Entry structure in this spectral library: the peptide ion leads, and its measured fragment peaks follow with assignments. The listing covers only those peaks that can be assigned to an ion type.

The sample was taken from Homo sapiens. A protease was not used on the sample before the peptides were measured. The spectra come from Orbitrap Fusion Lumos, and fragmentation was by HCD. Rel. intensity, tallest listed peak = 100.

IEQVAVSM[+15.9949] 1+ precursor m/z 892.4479
(166.053;15) [y1]
(171.113;17) [internal VA]
(200.140;13) [internal QV-CO]
(215.139;9) [a2]
(228.134;16) [internal QV]
(243.134;26) [b2]
(253.085;63) [y2]
(258.109;27) [internal EQ]
(270.181;14) [internal VAV]
(299.171;16) [internal QVA]
(339.166;15) [internal EQV-H2O]
(352.154;8) [y3]
(357.177;18) [internal EQV]
(371.192;100) [b3]
(398.241;12) [internal QVAV]
(423.190;11) [y4]
(428.213;32) [internal EQVA]
(442.266;8) [a4]
(470.260;27) [b4]
(513.303;14) [a5]
(524.272;8) [b5-NH3]
(541.298;38) [b5]
(640.366;12) [b6]
Confidence: high

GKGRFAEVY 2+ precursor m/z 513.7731
(120.081;3) [imm. F]
(136.076;18) [imm. Y]
(169.097;3) [b2-NH3]
(182.081;46) [y1]
(186.124;7) [b2]
(281.150;11) [y2]
(309.179;4) [b6++]
(364.696;4) [b7-H2O++]
(373.701;32) [b7++]
(399.247;3) [b4]
(414.231;5) [b8-H2O++]
(423.235;38) [b8++]
(504.770;3) [p-H2O++]
(589.357;3) [a6]
(617.352;10) [b6]
(718.399;8) [a7]
(729.371;3) [b7-NH3]
(746.395;100) [b7]
(817.469;18) [a8]
(841.421;27) [y7]
(845.464;50) [b8]
Confidence: high

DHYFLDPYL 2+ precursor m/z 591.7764
(120.081;30) [imm. F]
(132.102;18) [y1]
(136.076;73) [imm. Y]
(233.128;29) [internal PY-CO]
(253.093;30) [b2]
(261.124;16) [internal PY]
(295.165;15) [y2]
(392.218;16) [y3]
(416.156;37) [b3]
(563.225;38) [b4]
(676.309;30) [b5]
(773.326;26) [b6-H2O]
(791.336;100) [b6]
(888.389;22) [b7]
(1051.450;12) [b8]
Confidence: high

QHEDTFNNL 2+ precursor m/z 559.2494
(120.081;100) [imm. F]
(132.102;21) [y1]
(229.118;28) [y2-NH3]
(246.145;37) [y2]
(248.115;16) [b2-H2O]
(249.098;29) [b2-NH3]
(262.119;13) [internal FN]
(266.125;18) [b2]
(343.161;16) [y3-NH3]
(378.140;14) [b3-NH3]
(485.188;28) [b8-NH3++]
(492.183;21) [b4-H2O]
(493.167;34) [b4-NH3]
(593.232;48) [b5-H2O]
(594.215;48) [b5-NH3]
(611.242;74) [b5]
(740.301;38) [b6-H2O]
(758.310;57) [b6]
(854.343;39) [b7-H2O]
(855.331;43) [b7-NH3]
(872.353;47) [b7]
(969.372;57) [b8-NH3]
(986.394;17) [b8]
Confidence: high

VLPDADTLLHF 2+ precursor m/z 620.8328
(110.071;21) [imm. H]
(120.081;22) [imm. F]
(166.086;12) [y1]
(185.092;11) [internal PD-CO]
(185.165;76) [a2]
(213.087;31) [internal PD]
(213.160;18) [b2]
(215.139;9) [internal TL]
(284.125;17) [internal PDA]
(303.145;42) [y2]
(399.151;13) [internal PDAD]
(416.230;16) [y3]
(514.756;100) [y9++]
(529.316;13) [y4]
(613.281;19) [internal PDADTL]
(745.382;14) [y6]
(816.426;25) [y7]
(931.452;47) [y8]
(1028.504;63) [y9]
Confidence: high

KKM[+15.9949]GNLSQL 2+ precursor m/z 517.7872
(132.102;25) [y1]
(216.098;42) [internal SQ]
(242.150;55) [y2-H2O]
(243.134;57) [y2-NH3]
(260.160;37) [y2]
(330.166;25) [y3-NH3]
(388.210;25) [b7++]
(443.235;22) [b8-H2O++]
(443.726;44) [b8-NH3++]
(452.240;75) [b8++]
(485.787;51) [p-CH4SO++]
(508.781;18) [p-H2O++]
(509.273;100) [p-NH3++]
(575.300;17) [b5]
(624.383;30) [b6-CH4SO]
(688.382;54) [b6]
(711.416;42) [b7-CH4SO]
(775.415;53) [b7]
(903.475;26) [b8]
Confidence: high